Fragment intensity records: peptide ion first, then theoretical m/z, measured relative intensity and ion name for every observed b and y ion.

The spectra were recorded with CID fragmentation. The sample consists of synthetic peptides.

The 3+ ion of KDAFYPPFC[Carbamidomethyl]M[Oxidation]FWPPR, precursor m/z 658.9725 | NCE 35
244.129 10 b2
272.172 20 y2
351.690 20 y5++
369.224 420 y3
410.205 10 b7++
425.207 10 y6++
462.235 30 b4
483.740 20 b8++
505.223 70 y7++
555.304 100 y4
563.755 30 b9++
578.757 20 y8++
625.298 450 b5
627.283 210 y9++
637.273 999 b10++
675.810 749 y10++
702.372 50 y5
710.807 130 b11++
722.351 40 b6
757.341 60 y11++
803.846 599 b12++
830.876 20 y12++
849.408 40 y6
852.373 20 b13++
866.394 30 y13++
900.899 10 b14++
923.908 50 y14++
966.472 30 b8
1009.438 20 y7

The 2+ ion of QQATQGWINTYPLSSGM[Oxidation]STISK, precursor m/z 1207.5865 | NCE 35
535.309 30 y5
614.289 10 b6
739.365 50 y7
800.369 20 b7
826.398 70 y8
913.430 190 y9
929.456 10 y17++
993.485 20 y18++
1026.514 20 y10
1027.496 30 b9
1044.009 20 y19++
1079.528 20 y20++
1123.566 999 y11
1128.543 60 b10
1143.557 450 y21++
1286.630 240 y12
1291.607 120 b11
1387.677 100 y13
1388.659 30 b12
1501.720 380 y14
1588.775 20 b14
1614.804 170 y15
1800.884 30 y16
1857.905 100 y17
1985.964 20 y18

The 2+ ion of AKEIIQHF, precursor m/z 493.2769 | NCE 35
166.086 212 y1
200.139 202 b2
303.145 212 y2
329.182 131 b3
393.711 50 y6++
410.737 444 b7++
431.204 111 y3
442.266 172 b4
457.758 212 y7++
544.288 252 y4
555.350 141 b5
657.372 999 y5
683.409 91 b6
786.414 696 y6
820.468 172 b7

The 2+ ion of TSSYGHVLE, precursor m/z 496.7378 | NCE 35
148.060 150 y1
189.087 279 b2
261.145 215 y2
276.119 32 b3
317.135 21 b6++
359.182 32 y6++
360.213 32 y3
366.669 32 b7++
402.698 193 y7++
423.211 226 b8++
439.182 64 b4
446.214 86 y8++
554.293 247 y5
633.263 54 b6
717.357 269 y6
732.331 161 b7
804.389 999 y7
845.415 612 b8
891.421 43 y8

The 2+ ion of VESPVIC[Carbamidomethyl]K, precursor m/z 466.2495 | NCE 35
147.113 20 y1
229.118 509 b2
307.143 40 y2
316.150 160 b3
352.194 70 y6++
416.715 20 y7++
420.228 30 y3
512.271 10 b5
519.296 10 y4
616.349 250 y5
625.356 20 b6
703.381 999 y6
785.386 30 b7
832.423 40 y7

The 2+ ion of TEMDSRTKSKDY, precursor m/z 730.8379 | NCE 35
231.098 143 b2
297.108 24 y2
362.138 24 b3
411.177 12 b7++
425.203 107 y3
475.224 12 b8++
477.165 131 b4
492.759 238 y8++
512.235 202 y4
518.740 59 b9++
564.197 36 b5
582.788 999 b10++
615.793 488 y10++
640.330 856 y5
680.314 36 y11++
720.298 83 b6
741.378 36 y6
821.346 24 b7
897.479 48 y7
949.441 511 b8
984.511 321 y8
1036.473 59 b9
1099.538 71 y9
1164.568 24 b10
1230.578 83 y10

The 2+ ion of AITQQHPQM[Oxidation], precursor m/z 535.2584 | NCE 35
166.053 30 y1
185.128 140 b2
286.176 90 b3
294.112 20 y2
391.165 240 y3
392.674 70 y6++
414.235 50 b4
443.198 999 y7++
452.735 20 b8++
499.740 60 y8++
528.224 140 y4
542.293 40 b5
656.282 190 y5
679.352 160 b6
784.341 160 y6
885.388 440 y7
904.464 100 b8

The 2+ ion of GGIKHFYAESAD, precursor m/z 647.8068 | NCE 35
205.082 20 y2
292.114 80 y3
356.229 20 b4
402.214 20 b7++
421.157 70 y4
437.732 90 b8++
492.194 90 y5
493.288 80 b5
502.253 410 b9++
534.243 50 y9++
545.769 709 b10++
581.288 999 b11++
590.785 140 y10++
619.296 20 y11++
640.357 140 b6
802.325 60 y7
803.420 390 b7
874.457 300 b8
939.384 100 y8
1003.500 420 b9
1067.479 30 y9
1090.532 50 b10